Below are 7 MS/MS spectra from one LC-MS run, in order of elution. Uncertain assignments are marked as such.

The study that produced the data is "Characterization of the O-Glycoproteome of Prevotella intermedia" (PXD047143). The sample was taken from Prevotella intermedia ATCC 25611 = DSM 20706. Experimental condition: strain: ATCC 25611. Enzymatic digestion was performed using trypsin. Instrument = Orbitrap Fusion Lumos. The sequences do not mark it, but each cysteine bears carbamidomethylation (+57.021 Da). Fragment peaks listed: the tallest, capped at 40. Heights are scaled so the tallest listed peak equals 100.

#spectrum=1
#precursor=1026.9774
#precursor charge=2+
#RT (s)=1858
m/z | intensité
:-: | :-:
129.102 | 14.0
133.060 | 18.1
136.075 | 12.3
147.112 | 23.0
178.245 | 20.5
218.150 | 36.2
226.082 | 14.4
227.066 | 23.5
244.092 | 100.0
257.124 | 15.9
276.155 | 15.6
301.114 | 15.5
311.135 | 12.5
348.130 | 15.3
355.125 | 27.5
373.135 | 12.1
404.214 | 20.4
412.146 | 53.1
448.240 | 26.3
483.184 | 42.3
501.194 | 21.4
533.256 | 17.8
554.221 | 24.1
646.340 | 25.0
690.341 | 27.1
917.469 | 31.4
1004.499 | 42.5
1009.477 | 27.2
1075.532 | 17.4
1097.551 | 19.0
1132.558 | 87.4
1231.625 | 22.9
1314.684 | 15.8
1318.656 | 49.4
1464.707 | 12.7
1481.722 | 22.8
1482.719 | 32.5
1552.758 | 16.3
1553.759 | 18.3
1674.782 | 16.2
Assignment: none found
Precursor neutral mass: 2051.940 Da

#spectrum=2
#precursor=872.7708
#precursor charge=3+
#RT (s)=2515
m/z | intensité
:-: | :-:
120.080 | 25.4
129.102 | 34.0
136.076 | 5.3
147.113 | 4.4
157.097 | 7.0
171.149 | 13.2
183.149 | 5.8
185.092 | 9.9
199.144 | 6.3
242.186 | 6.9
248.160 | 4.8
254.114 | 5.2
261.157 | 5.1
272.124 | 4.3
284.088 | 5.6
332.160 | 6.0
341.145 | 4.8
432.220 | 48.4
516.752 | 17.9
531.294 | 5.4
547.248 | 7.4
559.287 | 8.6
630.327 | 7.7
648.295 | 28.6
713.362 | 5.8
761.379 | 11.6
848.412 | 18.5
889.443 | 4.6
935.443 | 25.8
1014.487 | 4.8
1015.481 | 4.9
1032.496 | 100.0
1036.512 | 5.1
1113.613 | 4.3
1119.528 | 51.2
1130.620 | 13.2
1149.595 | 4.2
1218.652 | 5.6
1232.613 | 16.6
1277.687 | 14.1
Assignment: unknown
Precursor neutral mass: 2615.291 Da

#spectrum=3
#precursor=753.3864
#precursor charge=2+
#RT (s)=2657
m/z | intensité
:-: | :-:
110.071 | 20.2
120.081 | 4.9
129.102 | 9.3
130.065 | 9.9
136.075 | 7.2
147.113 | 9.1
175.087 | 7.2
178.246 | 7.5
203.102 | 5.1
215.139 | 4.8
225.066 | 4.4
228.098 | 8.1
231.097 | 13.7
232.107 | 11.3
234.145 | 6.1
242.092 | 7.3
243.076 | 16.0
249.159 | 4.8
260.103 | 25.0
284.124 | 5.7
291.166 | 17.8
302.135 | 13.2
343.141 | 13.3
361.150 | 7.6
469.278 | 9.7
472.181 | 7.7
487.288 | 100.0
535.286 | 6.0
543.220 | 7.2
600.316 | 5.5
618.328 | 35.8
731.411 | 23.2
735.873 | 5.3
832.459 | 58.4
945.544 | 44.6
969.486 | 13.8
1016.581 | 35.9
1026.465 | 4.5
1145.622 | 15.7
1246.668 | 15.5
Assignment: GW[+15.9949]TEALTLMPVGSK
Certainty: likely
Other possibilities: none found
Precursor neutral mass: 1504.758 Da
Fragment annotation:
  487.288 y5
  832.459 y8
  945.544 y9
  1016.581 y10
  618.328 y6
  260.103 b2
  731.411 y7
  291.166 y3
  1145.622 y11
  1246.668 y12
  231.097 int(TE)
  343.141 b3-H2O
  302.135 int(TEA)
  232.107 a2
  469.278 y5-H2O
  129.102 y1-H2O
  147.113 y1
  472.181 b4-H2O
  361.150 b3
  242.092 b2-H2O
  543.220 b5-H2O
  234.145 y2
  284.124 int(TEA-H2O)
  600.316 y6-H2O
  203.102 int(TE-CO)
  215.139 int(LT)

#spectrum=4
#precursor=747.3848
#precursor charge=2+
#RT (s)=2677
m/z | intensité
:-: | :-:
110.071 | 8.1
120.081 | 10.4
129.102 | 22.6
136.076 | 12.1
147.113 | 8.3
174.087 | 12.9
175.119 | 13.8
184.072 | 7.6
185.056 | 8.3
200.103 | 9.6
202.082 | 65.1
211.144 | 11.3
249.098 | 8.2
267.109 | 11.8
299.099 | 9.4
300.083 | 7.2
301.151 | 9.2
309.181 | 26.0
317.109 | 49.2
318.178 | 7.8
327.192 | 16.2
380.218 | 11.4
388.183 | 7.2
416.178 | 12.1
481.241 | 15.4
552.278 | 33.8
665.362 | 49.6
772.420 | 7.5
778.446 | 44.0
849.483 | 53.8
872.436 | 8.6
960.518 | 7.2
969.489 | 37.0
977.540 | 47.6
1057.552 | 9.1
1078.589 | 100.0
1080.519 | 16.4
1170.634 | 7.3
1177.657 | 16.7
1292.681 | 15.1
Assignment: NSDVTQAIIAYE[+14.0157]R
Certainty: very likely
Other possibilities: none found
Share of listed intensity explained: 74%
Precursor neutral mass: 1492.755 Da
Order not fixed by the main ion series: N1-S2
Fragment annotation:
  1078.589 y9
  202.082 b2
  849.483 y7
  665.362 y5
  317.109 b3
  977.540 y8
  778.446 y6
  552.278 y4
  1177.657 y10
  481.241 y3
  1292.681 y11
  175.119 y1
  174.087 a2
  136.076 immonium Y
  416.178 b4
  200.103 int(QA)
  299.099 b3-H2O
  301.151 y2-NH3
  185.056 b2-NH3
  318.178 y2
  184.072 b2-H2O
  388.183 a4
  960.518 y8-NH3
  300.083 b3-NH3

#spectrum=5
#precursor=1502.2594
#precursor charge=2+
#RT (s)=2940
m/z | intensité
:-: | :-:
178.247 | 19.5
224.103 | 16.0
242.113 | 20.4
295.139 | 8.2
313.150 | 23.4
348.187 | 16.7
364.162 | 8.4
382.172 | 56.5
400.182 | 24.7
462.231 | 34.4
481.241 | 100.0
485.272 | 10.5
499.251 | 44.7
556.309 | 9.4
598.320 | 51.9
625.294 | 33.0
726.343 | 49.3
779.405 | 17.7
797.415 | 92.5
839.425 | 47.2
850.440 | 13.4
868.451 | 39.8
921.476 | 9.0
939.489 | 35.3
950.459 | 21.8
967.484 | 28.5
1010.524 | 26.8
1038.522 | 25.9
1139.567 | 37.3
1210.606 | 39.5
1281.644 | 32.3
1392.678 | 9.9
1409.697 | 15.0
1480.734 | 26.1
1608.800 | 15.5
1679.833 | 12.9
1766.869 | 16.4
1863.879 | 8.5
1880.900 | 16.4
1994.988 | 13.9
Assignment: [+42.0106]-AQASVVQAAAALNSAQAQAATAQLTYNNSK
Certainty: very likely
Other possibilities: none found
Share of listed intensity explained: 95%
Precursor neutral mass: 3002.504 Da
Order not fixed by the main ion series: A1-Q2, Q7-A8, N28-K30
Fragment annotation:
  481.241 b5-H2O
  797.415 b8
  382.172 b4-H2O
  598.320 b6
  726.343 y6
  839.425 y7
  499.251 b5
  868.451 b9
  1210.606 y11
  1139.567 y10
  939.489 b10
  462.231 y4
  625.294 y5
  1281.644 y12
  967.484 y8
  1010.524 b11
  1480.734 y14
  1038.522 y9
  400.182 b4
  313.150 b3
  950.459 y8-NH3
  242.113 b2
  779.405 b8-H2O
  348.187 y3
  1766.869 y17
  1880.900 y18
  224.103 b2-H2O
  1608.800 y15
  1409.697 y13
  850.440 b9-H2O
  1679.833 y16
  1392.678 y13-NH3
  921.476 b10-H2O
  1863.879 y18-NH3
  295.139 b3-H2O

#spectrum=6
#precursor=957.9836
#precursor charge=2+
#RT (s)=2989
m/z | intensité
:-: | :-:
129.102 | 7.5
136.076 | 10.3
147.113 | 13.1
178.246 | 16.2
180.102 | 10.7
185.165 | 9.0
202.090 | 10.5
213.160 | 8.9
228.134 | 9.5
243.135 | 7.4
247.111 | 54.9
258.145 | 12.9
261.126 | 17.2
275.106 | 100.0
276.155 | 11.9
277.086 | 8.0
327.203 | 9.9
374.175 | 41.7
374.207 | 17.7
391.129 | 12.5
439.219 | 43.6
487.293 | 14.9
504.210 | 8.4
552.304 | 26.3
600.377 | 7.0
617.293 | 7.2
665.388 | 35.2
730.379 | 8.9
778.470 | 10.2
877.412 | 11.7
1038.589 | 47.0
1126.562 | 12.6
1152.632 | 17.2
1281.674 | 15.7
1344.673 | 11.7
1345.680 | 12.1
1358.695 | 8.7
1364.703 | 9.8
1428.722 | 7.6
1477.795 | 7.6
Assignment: ME[+14.0157]VLM[+15.9949]ENPYILIYEK
Certainty: very likely
Other possibilities: none found
Share of listed intensity explained: 82%
Precursor neutral mass: 1913.953 Da
Order not fixed by the main ion series: M1-E2, P8-Y9
Fragment annotation:
  275.106 b2
  247.111 a2
  1038.589 y8
  439.219 y3
  374.175 b3
  665.388 y5
  552.304 y4
  374.207 int(PYI)
  261.126 int(LM[+15.9949])
  1152.632 y9
  1281.674 y10
  487.293 int(PYIL)
  147.113 y1
  258.145 y2-H2O
  391.129 int(M[+15.9949]EN)
  276.155 y2
  136.076 immonium Y
  778.470 y6
  1364.703 y11-CH4SO
  185.165 int(VL-CO)
  213.160 int(VL)
  504.210 int(LM[+15.9949]EN)
  277.086 int(M[+15.9949]E)
  1428.722 y11
  1477.795 y12-CH4SO
  129.102 y1-H2O
  243.135 int(E[+14.0157]V)
  600.377 int(PYILI)

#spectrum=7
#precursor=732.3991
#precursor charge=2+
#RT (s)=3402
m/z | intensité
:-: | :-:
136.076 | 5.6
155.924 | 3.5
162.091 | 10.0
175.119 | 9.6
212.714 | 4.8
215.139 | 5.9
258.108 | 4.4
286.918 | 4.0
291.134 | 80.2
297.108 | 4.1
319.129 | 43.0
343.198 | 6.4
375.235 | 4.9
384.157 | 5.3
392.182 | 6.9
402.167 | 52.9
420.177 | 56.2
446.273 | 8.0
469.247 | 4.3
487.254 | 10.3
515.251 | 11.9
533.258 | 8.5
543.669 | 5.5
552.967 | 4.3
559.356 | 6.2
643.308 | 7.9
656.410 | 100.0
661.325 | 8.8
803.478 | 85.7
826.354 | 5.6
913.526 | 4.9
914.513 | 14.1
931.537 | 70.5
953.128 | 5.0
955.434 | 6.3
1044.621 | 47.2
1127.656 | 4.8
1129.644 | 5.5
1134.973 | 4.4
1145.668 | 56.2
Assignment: [+26.0157]-EYTLQFPLASIR
Certainty: very likely
Other possibilities: none found
Share of listed intensity explained: 89%
Precursor neutral mass: 1462.784 Da
Order not fixed by the main ion series: E1-Y2, S10-I11
Fragment annotation:
  656.410 y6
  803.478 y7
  291.134 a2
  931.537 y8
  420.177 b3
  1145.668 y10
  402.167 b3-H2O
  1044.621 y9
  319.129 b2
  914.513 y8-NH3
  515.251 b4-H2O
  175.119 y1
  661.325 b5
  533.258 b4
  446.273 y4
  643.308 b5-H2O
  392.182 a3
  343.198 int(TLQ)
  559.356 y5
  215.139 int(TL)
  136.076 immonium Y
  375.235 y3
  913.526 y8-H2O
  1127.656 y10-H2O